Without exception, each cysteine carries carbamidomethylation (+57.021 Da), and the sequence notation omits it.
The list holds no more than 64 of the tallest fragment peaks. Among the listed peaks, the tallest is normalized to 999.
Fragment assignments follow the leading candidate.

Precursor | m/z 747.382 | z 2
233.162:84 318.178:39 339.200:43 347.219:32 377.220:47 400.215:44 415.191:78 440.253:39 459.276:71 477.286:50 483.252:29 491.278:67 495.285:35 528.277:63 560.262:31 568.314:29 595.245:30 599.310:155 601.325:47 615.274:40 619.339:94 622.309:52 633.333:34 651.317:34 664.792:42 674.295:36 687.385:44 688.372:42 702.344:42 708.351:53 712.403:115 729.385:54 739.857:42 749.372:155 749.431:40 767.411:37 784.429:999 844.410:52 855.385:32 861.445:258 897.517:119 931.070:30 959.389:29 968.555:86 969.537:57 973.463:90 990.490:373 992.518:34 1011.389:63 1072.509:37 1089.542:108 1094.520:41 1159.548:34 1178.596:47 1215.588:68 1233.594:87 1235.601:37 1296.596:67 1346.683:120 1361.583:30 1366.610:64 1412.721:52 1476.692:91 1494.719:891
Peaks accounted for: {"y5": 491.278, "y6 +Q": 619.339, "y8 +NQ": 861.445, "y9 +E": 990.490, "y10 +V": 1089.542, "y12 +GS": 1233.594, "y13 +L": 1346.683, "b3 +FLG": 318.178, "b6 +SVE": 633.333, "y6-H2O": 601.325, "y7-H2O": 729.385, "y8-NH3": 844.410, "y9-NH3": 973.463, "y10-NH3": 1072.509, "y11-NH3": 1159.548, "y12-H2O": 1215.588, "a2": 233.162}
Proposed peptide: FLGSVENQQGSLSK 99%
Mods: none
Calculated mass: 1492.7522 Da
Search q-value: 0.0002
Protein match: Nesprin-2 (Syne2, Q6ZWQ0)
Taxon: Mus musculus
Observed mass: 1492.749 Da

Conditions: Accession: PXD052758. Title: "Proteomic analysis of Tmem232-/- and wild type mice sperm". Sample origin: Mus musculus. Recorded for this sample: material: sperm from caudal epididymis; time: 8 weeks old; multiplexed genotypes: Tmem232 knockout and wild type. Peptides were generated by digestion with trypsin. The measurements were made on timsTOF Pro. The peak lists were processed by MaxQuant, which moves fragments of known charge to their 1+ m/z.